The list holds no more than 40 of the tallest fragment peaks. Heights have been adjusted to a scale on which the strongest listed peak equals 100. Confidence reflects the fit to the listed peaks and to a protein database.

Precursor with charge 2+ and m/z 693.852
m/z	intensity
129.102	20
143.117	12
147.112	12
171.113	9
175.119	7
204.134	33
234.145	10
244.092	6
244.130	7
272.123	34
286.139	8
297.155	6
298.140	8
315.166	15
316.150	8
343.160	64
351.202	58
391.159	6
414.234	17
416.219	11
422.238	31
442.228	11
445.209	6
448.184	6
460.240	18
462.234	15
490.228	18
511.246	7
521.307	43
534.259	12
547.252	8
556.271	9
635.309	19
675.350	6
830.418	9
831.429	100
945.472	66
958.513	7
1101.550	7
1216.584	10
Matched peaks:
y1 +R	175.119
y5	534.259
y6 +T	635.309
y8 +PV	831.429
y8²⁺	416.219
y9 +N	945.472
y12 +DGV	1216.584
b2 +VA	171.113
b3 +D	286.139
b4 +G	343.160
b5 +V	442.228
b6 +N	556.271
a2	143.117
a4	315.166
a5	414.234
internal ADG	244.092
internal DGV	272.123
Top candidate: VADGVNPVTGNSTR 0.99
Modified residues: none | Bonds covered: 8 of 13 | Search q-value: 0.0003 | Protein's organism: Marchantia polymorpha | Precursor neutral mass: 1385.689 Da | Order not fixed by the main ion series: V1-A2, P7-V8, G10-T13

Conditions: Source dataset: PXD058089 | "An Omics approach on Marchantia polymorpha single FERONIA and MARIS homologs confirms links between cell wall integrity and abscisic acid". The sample was taken from Marchantia polymorpha. Digestion of the proteins employed trypsin. Instrument: Q Exactive Plus, HCD.